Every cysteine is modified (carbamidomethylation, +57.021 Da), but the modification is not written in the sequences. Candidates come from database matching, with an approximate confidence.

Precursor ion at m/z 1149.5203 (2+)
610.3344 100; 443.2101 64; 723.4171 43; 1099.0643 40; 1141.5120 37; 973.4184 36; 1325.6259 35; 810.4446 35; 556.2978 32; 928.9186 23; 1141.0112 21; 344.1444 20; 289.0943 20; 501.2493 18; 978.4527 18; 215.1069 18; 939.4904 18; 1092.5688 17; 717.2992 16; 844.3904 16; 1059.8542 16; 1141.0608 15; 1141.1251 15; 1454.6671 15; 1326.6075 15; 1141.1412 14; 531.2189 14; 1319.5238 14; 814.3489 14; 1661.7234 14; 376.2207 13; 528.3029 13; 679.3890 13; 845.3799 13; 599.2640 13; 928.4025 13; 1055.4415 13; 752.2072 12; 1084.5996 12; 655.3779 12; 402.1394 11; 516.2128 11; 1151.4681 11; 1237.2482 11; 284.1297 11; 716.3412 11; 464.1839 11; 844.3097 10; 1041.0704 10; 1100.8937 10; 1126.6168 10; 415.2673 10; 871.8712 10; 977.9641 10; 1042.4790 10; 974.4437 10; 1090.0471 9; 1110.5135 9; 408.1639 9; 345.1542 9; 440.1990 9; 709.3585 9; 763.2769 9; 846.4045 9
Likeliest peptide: DVEVICQEPECESLPHTQK (near certain)
Modified residues: only the fixed ones | Formula: C95H152N26O36S2 | Calculated monoisotopic mass: 2297.0304 Da | Share of listed intensity explained: 47% | Bonds covered: 12 of 18 | Neutral mass: 2297.026 Da | Stretches of unproven order: D1-V2, P9-C11, P15-H16, T17-K19
Matched peaks:
| m/z | ion |
|---|---|
| 376.2207 | y3 +TQK |
| 610.3344 | y5 +PH |
| 723.4171 | y6 +L |
| 810.4446 | y7 +S |
| 939.4904 | y8 +E |
| 1325.6259 | y11 +PEC |
| 1454.6671 | y12 +E |
| 871.8712 | y14(2+) +CQ |
| 928.4025 | y15(2+) +I |
| 977.9641 | y16(2+) +V |
| 1042.4790 | y17(2+) +E |
| 344.1444 | b3 +DVE |
| 443.2101 | b4 +V |
| 556.2978 | b5 +I |
| 716.3412 | b6 +C |
| 844.3904 | b7 +Q |
| 973.4184 | b8 +E |
| 528.3029 | a5 |
| 1141.0112 | precursor-NH3(2+) |
| 501.2493 | internal-VICQ |

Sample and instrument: Sample species: Adineta vaga. Sample details: material: whole animal soluble protein extract. Protein digestion was performed with trypsin. Measurements were performed with timsTOF Pro as the instrument.